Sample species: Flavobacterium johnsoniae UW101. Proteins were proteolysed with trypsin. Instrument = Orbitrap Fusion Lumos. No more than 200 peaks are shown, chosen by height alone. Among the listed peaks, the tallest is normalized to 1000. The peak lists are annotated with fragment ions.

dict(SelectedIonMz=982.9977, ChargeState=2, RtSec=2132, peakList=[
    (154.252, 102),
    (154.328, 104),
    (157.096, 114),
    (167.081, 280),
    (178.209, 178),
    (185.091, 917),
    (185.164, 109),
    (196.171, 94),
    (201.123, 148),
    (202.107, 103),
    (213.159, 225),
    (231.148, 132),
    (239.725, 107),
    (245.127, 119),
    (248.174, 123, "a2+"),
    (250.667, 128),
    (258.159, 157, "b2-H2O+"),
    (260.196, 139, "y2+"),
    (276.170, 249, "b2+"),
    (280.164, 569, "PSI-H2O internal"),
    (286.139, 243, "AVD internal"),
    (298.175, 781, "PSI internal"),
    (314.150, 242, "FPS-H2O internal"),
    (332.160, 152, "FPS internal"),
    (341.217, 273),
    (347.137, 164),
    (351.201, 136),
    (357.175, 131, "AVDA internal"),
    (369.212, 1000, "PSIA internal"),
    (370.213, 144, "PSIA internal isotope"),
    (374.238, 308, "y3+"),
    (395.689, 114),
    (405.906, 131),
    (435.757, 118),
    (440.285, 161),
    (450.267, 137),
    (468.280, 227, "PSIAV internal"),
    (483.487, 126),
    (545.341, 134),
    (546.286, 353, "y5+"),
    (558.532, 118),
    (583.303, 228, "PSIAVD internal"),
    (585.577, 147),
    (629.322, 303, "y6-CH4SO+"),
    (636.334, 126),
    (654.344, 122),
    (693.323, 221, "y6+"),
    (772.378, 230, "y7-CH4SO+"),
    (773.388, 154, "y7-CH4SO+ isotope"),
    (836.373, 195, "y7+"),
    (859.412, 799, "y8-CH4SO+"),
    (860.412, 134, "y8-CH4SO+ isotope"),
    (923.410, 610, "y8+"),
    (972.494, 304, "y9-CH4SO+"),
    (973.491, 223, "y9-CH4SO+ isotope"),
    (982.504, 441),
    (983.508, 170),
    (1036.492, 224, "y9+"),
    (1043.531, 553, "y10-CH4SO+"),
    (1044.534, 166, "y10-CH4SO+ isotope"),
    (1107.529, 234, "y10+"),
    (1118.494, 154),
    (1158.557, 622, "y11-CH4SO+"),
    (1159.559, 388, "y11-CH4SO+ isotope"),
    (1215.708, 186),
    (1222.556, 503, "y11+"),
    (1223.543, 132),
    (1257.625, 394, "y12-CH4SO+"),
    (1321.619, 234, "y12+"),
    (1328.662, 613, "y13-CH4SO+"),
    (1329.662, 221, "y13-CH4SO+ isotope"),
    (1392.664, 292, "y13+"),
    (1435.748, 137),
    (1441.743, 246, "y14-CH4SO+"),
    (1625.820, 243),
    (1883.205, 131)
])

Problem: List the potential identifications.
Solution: KFPSIAVDAISE[+14.0157]M[+15.9949]GDNLK - 90%

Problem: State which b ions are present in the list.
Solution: b2.

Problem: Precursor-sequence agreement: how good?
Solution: The m/z calculates to 983.0035, so the error is -5.9 ppm.

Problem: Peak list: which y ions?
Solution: y2, y3, y5, y6, y7, y8, y9, y10, y11, y12 and y13.

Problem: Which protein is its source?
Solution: Thioredoxin peroxidase (Fjoh_2117, A5FI28), residues 7 to 24.